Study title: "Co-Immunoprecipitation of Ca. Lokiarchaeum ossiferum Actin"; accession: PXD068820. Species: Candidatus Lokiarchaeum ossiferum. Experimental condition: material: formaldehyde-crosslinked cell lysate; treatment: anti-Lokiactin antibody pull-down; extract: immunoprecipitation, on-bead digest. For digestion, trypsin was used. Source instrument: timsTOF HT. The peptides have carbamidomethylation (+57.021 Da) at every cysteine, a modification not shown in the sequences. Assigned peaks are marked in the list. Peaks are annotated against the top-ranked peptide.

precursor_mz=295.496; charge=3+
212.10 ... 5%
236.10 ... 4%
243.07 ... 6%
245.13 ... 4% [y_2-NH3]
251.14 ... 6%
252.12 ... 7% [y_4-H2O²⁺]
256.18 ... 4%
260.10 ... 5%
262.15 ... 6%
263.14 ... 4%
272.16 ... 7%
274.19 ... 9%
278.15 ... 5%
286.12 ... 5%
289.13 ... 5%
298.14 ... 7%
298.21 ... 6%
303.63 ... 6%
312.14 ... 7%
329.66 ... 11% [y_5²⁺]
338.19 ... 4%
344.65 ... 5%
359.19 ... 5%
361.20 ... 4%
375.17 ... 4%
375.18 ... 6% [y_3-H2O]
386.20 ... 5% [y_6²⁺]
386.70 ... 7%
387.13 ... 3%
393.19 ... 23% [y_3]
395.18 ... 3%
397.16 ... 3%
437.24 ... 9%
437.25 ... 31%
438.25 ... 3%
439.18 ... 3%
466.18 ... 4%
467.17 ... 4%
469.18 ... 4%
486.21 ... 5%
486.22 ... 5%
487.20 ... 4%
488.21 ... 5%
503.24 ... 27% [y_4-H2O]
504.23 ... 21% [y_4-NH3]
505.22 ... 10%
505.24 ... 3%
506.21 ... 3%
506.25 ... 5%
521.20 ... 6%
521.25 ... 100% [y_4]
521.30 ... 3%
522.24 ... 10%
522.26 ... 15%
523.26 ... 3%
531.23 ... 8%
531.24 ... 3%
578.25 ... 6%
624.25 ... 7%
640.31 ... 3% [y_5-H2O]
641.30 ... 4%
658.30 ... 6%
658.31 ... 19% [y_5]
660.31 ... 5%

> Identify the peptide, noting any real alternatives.
LLHQMSR [0.99]

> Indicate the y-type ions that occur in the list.
y3, y4, y5 and y6.

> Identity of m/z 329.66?
Peak at m/z 329.66, assigned y_5²⁺: the last 5 residues (HQMSR), charge 2+.

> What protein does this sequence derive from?
Tungsten-containing aldehyde ferredoxin oxidoreductase (NEF87_000081, A0ABY6HJT9), residues 438 to 444.